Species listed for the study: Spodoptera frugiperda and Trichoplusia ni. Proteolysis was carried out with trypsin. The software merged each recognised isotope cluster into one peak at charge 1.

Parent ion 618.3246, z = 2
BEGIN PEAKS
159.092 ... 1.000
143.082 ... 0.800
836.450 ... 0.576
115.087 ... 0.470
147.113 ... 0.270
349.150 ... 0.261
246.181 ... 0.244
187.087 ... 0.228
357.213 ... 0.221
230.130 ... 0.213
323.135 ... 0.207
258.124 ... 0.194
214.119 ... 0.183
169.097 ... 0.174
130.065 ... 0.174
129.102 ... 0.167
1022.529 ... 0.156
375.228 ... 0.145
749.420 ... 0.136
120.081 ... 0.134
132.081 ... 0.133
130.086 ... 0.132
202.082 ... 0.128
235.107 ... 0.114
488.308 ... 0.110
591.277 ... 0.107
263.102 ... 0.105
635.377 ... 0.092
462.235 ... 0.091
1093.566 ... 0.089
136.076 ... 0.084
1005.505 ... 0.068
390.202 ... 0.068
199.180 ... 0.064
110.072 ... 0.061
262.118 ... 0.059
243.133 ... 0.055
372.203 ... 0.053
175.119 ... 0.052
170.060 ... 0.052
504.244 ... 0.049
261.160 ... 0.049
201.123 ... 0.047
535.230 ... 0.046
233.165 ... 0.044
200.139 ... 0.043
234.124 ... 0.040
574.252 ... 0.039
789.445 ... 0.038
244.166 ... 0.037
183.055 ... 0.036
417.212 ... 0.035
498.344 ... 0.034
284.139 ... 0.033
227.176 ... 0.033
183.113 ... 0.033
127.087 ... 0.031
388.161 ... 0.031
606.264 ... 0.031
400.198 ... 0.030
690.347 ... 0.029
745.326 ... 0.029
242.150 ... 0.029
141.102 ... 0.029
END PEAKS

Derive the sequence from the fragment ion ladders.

The precursor at m/z 618.3246, charge 2+, has a neutral mass of 1234.635 Da.

y ions read from the C-terminal end; the starting point is water plus a proton (19.018):
y1 147.113: +128.095 = K
y2 246.181: +99.068 = V
y3 375.228: +129.047 = E
y4 488.308: +113.080 = L/I
y5 635.377: +147.069 = F
y6 749.420: +114.043 = N
y7 836.450: +87.030 = S
y8 1022.529: +186.079 = W
y9 1093.566: +71.037 = A
From the last y ion to the intact peptide (MH+): 142.08 = a mass that would fit A + A

The b-ion series, read from the N-terminus, with a start of 1.007 (one proton):
b2 143.082: +142.075 = a mass that would fit A + A
b3 214.119: +71.037 = A
b4 400.198: +186.079 = W

Partial sequence: <gap 142.075>AWSNFLEVK. Mass does not tell L from I, so L stands for either.

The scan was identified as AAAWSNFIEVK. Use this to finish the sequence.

AA weighs 142.074, for the gap of 142.075.
Whole peptide: calculated 1234.635 Da, measured 1234.635.

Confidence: 99%
Fragment ions:
m/z 159.09: immonium W
m/z 143.08: b2
m/z 836.45: y7
m/z 115.09: a2
m/z 147.11: y1
m/z 349.15: int(SNF)
m/z 246.18: y2
m/z 357.21: y3-H2O
m/z 230.13: int(AW-CO)
m/z 258.12: int(AW)
m/z 214.12: b3
m/z 129.10: y1-H2O
m/z 1022.53: y8
m/z 375.23: y3
m/z 749.42: y6
m/z 120.08: immonium F
m/z 130.09: y1-NH3
m/z 202.08: int(SN)
m/z 488.31: y4
m/z 635.38: y5
m/z 462.24: int(SNFI)
m/z 1093.57: y9
m/z 1005.51: y8-NH3
m/z 390.20: int(FIE)
m/z 262.12: int(NF)
m/z 243.13: int(IE)
m/z 372.20: a4
m/z 504.24: int(NFIE)
m/z 261.16: int(FI)
m/z 535.23: int(WSNF)
m/z 233.17: int(FI-CO)
m/z 234.12: int(NF-CO)
m/z 388.16: int(WSN)
m/z 400.20: b4